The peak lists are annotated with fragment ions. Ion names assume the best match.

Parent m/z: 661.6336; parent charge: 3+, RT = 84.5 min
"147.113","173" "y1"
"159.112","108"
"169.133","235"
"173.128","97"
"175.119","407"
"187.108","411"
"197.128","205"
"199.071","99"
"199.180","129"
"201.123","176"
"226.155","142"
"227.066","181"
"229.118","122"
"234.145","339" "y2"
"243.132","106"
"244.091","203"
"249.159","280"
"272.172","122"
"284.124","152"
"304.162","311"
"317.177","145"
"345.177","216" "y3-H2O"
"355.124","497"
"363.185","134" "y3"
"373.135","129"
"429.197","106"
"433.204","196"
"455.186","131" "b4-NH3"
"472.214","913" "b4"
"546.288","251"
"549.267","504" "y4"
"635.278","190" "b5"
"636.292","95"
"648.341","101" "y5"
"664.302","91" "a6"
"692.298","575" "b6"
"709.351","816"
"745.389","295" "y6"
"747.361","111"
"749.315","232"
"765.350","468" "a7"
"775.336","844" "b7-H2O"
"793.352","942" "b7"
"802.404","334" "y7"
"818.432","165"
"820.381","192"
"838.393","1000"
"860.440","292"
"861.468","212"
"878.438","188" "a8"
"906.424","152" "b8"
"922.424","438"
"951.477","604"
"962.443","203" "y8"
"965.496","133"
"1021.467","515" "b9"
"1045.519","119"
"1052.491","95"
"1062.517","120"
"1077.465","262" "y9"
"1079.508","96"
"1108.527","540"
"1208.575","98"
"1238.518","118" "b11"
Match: RAEDYGTIDC[+57.0215]GPVWESK
Probability: 99%
Other candidates: none in contention
Modifications: carbamidomethylation on C10 | Formula: C85H127N23O30S | Calculated monoisotopic mass: 1981.8840 Da | Precursor error: -2.5 ppm | Explained intensity: 43% | Bond coverage: 13 of 16 | Measured neutral mass: 1981.879 Da
Likely co-fragmented peptide: EDQLEYLEER, charge 2, m/z 662.31; its peaks: y1 175.119, y2 304.162, b3 373.135, y3 433.204, y4 546.288, y5 709.351, y6 838.393, y7 951.477

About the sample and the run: The biological material was derived from Schistosoma mansoni. Peptides were generated by digestion with trypsin.